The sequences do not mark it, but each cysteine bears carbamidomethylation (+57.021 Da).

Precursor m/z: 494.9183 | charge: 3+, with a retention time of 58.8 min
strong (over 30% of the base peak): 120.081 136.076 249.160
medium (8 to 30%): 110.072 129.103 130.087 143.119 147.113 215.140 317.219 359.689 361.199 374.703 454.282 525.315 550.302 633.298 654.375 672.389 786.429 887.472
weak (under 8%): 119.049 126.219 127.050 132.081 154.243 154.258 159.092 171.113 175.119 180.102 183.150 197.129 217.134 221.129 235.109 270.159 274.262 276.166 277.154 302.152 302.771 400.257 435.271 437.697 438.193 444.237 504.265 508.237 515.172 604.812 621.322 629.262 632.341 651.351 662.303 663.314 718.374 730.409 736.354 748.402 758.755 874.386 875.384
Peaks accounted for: 147.113 is y1 +K | 317.219 is y3 +GI | 454.282 is y4 +H | 525.315 is y5 +A | 672.389 is y6 +F | 786.429 is y7 +N | 887.472 is y8 +T | 444.237 is y8^2 | 277.154 is b2 +YI | 129.103 is y1-H2O | 130.087 is y1-NH3 | 249.160 is a2 | 143.119 is internal-IG-CO | 171.113 is internal-IG | 110.072 is imm(H) | 120.081 is imm(F) | 136.076 is imm(Y)
Candidate sequences:
1. YIGDFTNFAHGIK 0.99
PTMs: none; Molecular formula: C70H99N17O19; Monoisotopic mass: 1481.7303 Da; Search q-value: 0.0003

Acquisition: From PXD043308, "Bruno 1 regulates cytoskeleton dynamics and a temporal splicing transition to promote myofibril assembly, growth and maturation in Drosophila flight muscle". This one is from Drosophila melanogaster. Experimental condition: material: flight muscle. Digestion was done with trypsin. Instrument: Q Exactive HF, HCD.